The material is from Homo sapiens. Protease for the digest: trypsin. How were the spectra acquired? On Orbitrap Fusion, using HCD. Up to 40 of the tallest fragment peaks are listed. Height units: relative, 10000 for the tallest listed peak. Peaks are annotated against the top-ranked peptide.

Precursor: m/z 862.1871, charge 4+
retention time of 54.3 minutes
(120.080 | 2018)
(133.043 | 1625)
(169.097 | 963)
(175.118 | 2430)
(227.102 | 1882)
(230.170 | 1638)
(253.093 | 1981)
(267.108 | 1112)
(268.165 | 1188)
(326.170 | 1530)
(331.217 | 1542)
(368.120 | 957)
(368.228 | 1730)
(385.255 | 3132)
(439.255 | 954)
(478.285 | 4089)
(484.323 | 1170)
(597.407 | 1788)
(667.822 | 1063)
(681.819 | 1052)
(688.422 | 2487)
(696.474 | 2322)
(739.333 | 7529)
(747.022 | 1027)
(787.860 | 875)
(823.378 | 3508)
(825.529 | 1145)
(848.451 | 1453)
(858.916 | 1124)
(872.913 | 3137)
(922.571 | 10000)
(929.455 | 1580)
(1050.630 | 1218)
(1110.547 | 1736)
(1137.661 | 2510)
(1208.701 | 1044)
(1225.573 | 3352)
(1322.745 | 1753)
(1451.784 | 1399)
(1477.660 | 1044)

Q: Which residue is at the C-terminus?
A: R = arginine.

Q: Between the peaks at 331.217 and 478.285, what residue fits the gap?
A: The spacing comes out at 147.068. That corresponds to phenylalanine (F), residue mass 147.068.

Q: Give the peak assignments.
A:
y1 175.118
y3 385.255
y4 484.323
y5 597.407
y6 696.474
y8 922.571
y9 1050.630
y10 1137.661
y11 1208.701
y12 1322.745
y13 1451.784
b1 331.217
b2 478.285
b4 688.422
b5 848.451
b7 1110.547
b8 1225.573
b9++ 681.819
b10 1477.660
b10++ 739.333
b11++ 787.860
b12++ 823.378
b13++ 872.913
b14++ 929.455
y3-NH3 368.228
internal-PA 169.097
internal-PE 227.102
internal-DH 253.093
internal-HE 267.108
internal-PAV 268.165
internal-PEV 326.170
internal-DDH 368.120
internal-PEVL 439.255
F immonium 120.080
C(cam) immonium 133.043
intact tag 230.170

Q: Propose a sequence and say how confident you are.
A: (tmt)-TFPLC(cam)FDDHDPAVIHENASQPEVLVPIR
Estimated confidence: 99%